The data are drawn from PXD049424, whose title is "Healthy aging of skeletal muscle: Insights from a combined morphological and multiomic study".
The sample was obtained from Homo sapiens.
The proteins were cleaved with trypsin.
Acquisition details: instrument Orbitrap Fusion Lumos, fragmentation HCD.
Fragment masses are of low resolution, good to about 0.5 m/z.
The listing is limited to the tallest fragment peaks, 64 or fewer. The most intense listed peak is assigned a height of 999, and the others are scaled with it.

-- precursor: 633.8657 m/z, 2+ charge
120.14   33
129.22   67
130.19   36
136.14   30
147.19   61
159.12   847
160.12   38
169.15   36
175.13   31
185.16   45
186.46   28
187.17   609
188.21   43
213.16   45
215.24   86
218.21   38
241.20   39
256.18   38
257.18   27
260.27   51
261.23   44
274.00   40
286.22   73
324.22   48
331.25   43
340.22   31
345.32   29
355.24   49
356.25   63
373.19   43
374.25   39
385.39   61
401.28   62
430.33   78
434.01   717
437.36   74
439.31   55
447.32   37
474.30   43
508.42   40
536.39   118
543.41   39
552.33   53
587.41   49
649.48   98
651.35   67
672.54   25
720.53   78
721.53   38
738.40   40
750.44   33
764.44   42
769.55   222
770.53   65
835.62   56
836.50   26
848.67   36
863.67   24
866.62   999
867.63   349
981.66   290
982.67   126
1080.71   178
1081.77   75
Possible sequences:
  SVVDPPEIVLAK - 0.99
Mods: none; Monoisotopic mass: 1265.7231 Da; Precursor error: -4.9 ppm; Share of listed intensity explained: 73%; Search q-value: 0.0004; Protein: Nebulin (NEB, P20929); Location: 6103-6114; Taxon: Homo sapiens; Neutral mass: 1265.717 Da; Residues whose order the peaks leave open: S1-V2
Ions assigned:
120.14   33 [?]
129.22   67 [y1-H2O]
130.19   36 [?]
136.14   30 [?]
147.19   61 [y1]
159.12   847 [a2]
160.12   38 [?]
169.15   36 [b2-H2O]
175.13   31 [?]
185.16   45 [?]
186.46   28 [?]
187.17   609 [b2]
188.21   43 [?]
213.16   45 [?]
215.24   86 [?]
218.21   38 [y2]
241.20   39 [?]
256.18   38 [?]
257.18   27 [?]
260.27   51 [?]
261.23   44 [?]
274.00   40 [?]
286.22   73 [b3]
324.22   48 [?]
331.25   43 [y3]
340.22   31 [?]
345.32   29 [?]
355.24   49 [?]
356.25   63 [?]
373.19   43 [a4]
374.25   39 [?]
385.39   61 [y7++]
401.28   62 [b4]
430.33   78 [y4]
434.01   717 [y8++]
437.36   74 [?]
439.31   55 [?]
447.32   37 [?]
474.30   43 [?]
508.42   40 [?]
536.39   118 [?]
543.41   39 [y5]
552.33   53 [?]
587.41   49 [?]
649.48   98 [?]
651.35   67 [?]
672.54   25 [y6]
720.53   78 [?]
721.53   38 [?]
738.40   40 [?]
750.44   33 [?]
764.44   42 [?]
769.55   222 [y7]
770.53   65 [y7 isotope]
835.62   56 [?]
836.50   26 [?]
848.67   36 [y8-H2O]
863.67   24 [?]
866.62   999 [y8]
867.63   349 [y8 isotope]
981.66   290 [y9]
982.67   126 [y9 isotope]
1080.71   178 [y10]
1081.77   75 [y10 isotope]